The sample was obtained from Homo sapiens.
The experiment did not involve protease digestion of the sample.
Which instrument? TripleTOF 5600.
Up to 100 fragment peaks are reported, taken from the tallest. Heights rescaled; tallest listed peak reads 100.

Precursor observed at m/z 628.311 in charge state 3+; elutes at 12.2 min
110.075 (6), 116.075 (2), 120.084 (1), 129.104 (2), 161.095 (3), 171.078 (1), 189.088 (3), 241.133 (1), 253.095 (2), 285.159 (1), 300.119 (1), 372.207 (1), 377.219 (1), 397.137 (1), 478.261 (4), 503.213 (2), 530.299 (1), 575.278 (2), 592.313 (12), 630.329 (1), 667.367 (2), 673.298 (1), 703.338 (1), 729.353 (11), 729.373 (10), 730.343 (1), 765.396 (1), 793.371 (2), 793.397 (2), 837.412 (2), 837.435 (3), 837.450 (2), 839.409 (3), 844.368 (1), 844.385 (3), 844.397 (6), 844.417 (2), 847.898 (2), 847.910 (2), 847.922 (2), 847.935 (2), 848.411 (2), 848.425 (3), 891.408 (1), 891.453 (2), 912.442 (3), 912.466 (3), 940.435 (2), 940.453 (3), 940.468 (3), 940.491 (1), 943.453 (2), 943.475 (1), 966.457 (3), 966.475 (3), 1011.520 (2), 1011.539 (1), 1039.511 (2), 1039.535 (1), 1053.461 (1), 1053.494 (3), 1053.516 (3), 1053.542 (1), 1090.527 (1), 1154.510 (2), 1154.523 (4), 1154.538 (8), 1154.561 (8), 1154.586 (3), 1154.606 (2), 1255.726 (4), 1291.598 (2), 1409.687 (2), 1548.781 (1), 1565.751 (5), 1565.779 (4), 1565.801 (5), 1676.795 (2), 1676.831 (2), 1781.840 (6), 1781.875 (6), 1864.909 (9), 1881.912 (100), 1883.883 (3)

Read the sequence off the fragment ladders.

The precursor ion (m/z 628.311, charge 3+) has a neutral mass of 1881.911 Da.

In the y series, reading runs from the C-terminus and begins at water plus a proton (19.018):
y 377.219: +358.201 = an open gap
y 478.261: +101.042 = T
y 592.313: +114.052 = N
y 729.373: +137.060 = H
y 844.385: +115.012 = D
y 943.453: +99.068 = V
y 1090.527: +147.074 = F
y 1409.687: +319.160 = a gap, perhaps R + Y
y 1565.779: +156.092 = a gap, perhaps R, or G + V
y 1781.840: +216.061 = a gap, perhaps D + T, or E + S
Going from the last y ion to the whole peptide (MH+): 101.08 = T

The b ions, taken from the N-terminus, build up from a proton (1.007):
b2 189.088: +188.081 = a gap, perhaps G + M, or S + T
b 630.329: +441.241 = an open gap
b 940.453: +310.124 = a gap, perhaps F + Y
b 1039.511: +99.058 = V
b 1154.538: +115.027 = D
b 1291.598: +137.060 = H

From b 189.088, y 1781.840 and the neutral mass: 87.00 = S
From b 189.088, y 1565.779 and the neutral mass: 129.06 = E
From b 630.329, y 1409.687 and the neutral mass: 156.09 = R
From b 630.329, y 1090.527 and the neutral mass: 163.07 = Y

That gives TSE{156.092}RYFVDHNT{358.201}; these steps do not settle the rest.

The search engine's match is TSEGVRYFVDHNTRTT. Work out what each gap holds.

The gap of 156.092 is GV, calculated 156.090.
The gap of 358.201 is RTT, calculated 358.196.
Peptide mass: 1881.897 Da (calculated).

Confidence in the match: 99%
Matched peaks: [(161.10, "a2"), (171.08, "b2-H2O"), (189.09, "b2"), (300.12, "b3-H2O"), (377.22, "y3"), (478.26, "y4"), (575.28, "y5-NH3"), (592.31, "y5"), (630.33, "b6"), (703.34, "b12++"), (729.37, "y6"), (765.40, "a7"), (793.37, "b7"), (839.41, "y14-NH3++"), (844.39, "y7"), (847.91, "y14++"), (848.41, "y14++ isotope"), (891.45, "y15++"), (912.47, "a8"), (940.45, "b8"), (943.45, "y8"), (1011.52, "a9"), (1039.51, "b9"), (1090.53, "y9"), (1154.54, "b10"), (1291.60, "b11"), (1409.69, "y11"), (1548.78, "y13-NH3"), (1565.78, "y13"), (1676.83, "y14-H2O"), (1781.84, "y15")]